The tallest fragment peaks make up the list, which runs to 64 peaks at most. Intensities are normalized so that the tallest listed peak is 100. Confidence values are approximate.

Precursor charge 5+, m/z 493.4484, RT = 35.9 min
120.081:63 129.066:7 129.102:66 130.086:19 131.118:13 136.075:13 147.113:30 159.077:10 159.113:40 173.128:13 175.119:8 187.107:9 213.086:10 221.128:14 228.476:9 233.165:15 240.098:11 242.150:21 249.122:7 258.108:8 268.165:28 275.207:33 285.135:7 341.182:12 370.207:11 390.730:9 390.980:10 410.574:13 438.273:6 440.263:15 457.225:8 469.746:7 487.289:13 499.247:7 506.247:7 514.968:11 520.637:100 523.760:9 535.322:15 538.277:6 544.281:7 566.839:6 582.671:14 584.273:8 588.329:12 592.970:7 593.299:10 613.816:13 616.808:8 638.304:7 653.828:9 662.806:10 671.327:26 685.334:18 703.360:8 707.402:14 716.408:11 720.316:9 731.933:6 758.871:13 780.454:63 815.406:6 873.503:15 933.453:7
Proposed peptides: {"LQQESTFLFHGNKTEDTPDKK": "99%"}
Modified residues: none; Elemental formula: C108H167N29O37; Error: -0.9 ppm; Precursor neutral mass: 2462.206 Da; Order not shown by the fragments: L1-Q2, S5-T6, G11-K13, T14-E15, P18-D19
Fragment ions:
  120.081 Imm-F
  129.102 y1-H2O
  130.086 y1-NH3
  147.113 y1
  187.107 y3-NH3++
  242.150 b2
  275.207 y2
  341.182 internal PDK
  370.207 b3
  457.225 y12+++
  487.289 y4
  499.247 b4
  506.247 y13+++
  588.329 y5
  592.970 y15+++
  593.299 y15+++ M+1
  616.808 y11++
  685.334 y12++
  703.360 y6
  758.871 y13++
  815.406 y14++
  933.453 y8

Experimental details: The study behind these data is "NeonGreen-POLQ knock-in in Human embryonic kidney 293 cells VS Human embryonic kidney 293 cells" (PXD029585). Taxon: Homo sapiens. Recorded for this sample: strain: HEK-293T; material: nuclear extract; extract: mNeonGreen-Trap immunoprecipitation. The protease used was trypsin. Instrument used: Orbitrap Exploris 480. Fragmentation used: HCD.